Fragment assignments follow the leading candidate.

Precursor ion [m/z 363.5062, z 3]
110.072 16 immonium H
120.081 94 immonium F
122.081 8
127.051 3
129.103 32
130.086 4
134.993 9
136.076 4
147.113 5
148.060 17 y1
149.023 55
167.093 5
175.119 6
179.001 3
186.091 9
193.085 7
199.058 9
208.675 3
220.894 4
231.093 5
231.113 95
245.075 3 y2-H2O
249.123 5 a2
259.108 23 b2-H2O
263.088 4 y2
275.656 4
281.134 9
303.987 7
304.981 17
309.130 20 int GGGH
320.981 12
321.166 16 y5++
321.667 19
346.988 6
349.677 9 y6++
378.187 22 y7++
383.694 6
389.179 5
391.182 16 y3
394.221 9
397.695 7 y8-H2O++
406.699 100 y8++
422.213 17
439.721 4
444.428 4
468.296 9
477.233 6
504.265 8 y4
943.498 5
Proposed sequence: EFGGGHIKDE
Conf.: 99%
Monoisotopic mass: 1087.4934 Da
Mass error: +3.1 ppm
Backbone bonds with an ion: 8 of 9
Order not shown by the fragments: E1-F2

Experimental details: Species: Homo sapiens. How were the ions fragmented? By HCD.